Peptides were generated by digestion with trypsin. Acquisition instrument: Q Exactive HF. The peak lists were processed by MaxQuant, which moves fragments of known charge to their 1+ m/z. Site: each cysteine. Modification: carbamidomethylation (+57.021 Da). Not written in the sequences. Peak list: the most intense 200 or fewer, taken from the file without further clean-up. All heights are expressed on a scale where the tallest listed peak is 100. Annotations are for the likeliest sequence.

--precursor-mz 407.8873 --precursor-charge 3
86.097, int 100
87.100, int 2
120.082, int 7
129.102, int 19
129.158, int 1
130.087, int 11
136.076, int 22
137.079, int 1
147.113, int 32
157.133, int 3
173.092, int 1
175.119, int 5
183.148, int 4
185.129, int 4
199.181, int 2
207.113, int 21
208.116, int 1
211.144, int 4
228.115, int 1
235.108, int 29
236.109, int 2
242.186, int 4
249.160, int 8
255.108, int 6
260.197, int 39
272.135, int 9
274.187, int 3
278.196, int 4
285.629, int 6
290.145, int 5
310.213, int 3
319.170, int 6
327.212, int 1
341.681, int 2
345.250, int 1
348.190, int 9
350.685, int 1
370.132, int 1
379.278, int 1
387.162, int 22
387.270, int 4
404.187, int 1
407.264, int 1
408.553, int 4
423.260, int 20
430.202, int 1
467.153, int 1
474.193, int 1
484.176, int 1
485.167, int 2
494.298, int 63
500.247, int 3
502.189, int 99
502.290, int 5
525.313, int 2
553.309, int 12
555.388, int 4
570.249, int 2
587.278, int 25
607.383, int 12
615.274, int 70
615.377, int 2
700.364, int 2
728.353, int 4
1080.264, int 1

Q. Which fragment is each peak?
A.
147.113 → y1 +K
260.197 → y2 +L
423.260 → y3 +Y
494.298 → y4 +A
607.383 → y5 +I
272.135 → b2 +DR
387.162 → b3 +N(deam)
502.189 → b4 +D
615.274 → b5 +L
728.353 → b6 +I
129.102 → y1-H2O
130.087 → y1-NH3
242.186 → y2-H2O
255.108 → b2-NH3
370.132 → b3-NH3
484.176 → b4-H2O
485.167 → b4-NH3
474.193 → a4
587.278 → a5
700.364 → a6
157.133 → int(IA-CO)
185.129 → int(IA)
207.113 → int(AY-CO)
235.108 → int(AY)
348.190 → int(IAY)
500.247 → int(RN(deam)DL)
86.097 → immonium L/I
136.076 → immonium Y
87.100 → immonium L/I iso1
137.079 → immonium Y iso1
208.116 → int(AY-CO) iso1
236.109 → int(AY) iso1

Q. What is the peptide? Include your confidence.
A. DRN(deam)DLIAYLK (confidence 99%)

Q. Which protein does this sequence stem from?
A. Cytochrome c (BJF96_g4246, A0A2J8FGF0), residues 93 to 102.

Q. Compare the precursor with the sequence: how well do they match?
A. Theoretical m/z = 407.8873, thus error = 0.0 ppm.

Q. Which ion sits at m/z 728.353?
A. Ion b6 is the peak at m/z 728.353: the first 6 residues (DRNDLI), charge 1+.

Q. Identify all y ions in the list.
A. y1, y2, y3, y4 and y5.